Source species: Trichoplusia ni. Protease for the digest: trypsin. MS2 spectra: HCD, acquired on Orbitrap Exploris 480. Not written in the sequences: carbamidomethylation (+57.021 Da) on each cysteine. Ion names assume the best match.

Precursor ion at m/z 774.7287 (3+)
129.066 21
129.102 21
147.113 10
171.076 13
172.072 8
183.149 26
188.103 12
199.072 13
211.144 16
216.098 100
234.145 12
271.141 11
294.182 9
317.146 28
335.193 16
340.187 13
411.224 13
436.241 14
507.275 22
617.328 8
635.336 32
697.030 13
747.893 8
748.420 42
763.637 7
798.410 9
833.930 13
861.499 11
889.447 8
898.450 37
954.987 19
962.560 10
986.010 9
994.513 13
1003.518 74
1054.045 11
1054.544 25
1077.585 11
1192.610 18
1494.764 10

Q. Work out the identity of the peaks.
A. {"b2": 216.098, "y19^2": 1003.518, "y7": 748.420, "y17^2": 898.450, "y6": 635.336, "b3": 317.146, "PI-28 internal": 183.149, "y20^2+i": 1054.544, "y5": 507.275, "y1-18": 129.102, "y18^2": 954.987, "y11": 1192.610, "y3": 335.193, "PI internal": 211.144, "y4": 436.241, "PIEA internal": 411.224, "y16^2": 833.930, "PIE internal": 340.187, "b2-17": 199.072, "y2": 234.145, "a2": 188.103, "y8": 861.499, "y20^2": 1054.045, "y10": 1077.585, "y1": 147.113, "y9": 962.560, "y14": 1494.764, "y15^2": 798.410, "y17-18^2": 889.447, "y14^2": 747.893, "y6-18": 617.328}

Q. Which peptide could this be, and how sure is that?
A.
#1 TNTPIEATSSKDDTIIQATTSK, 99%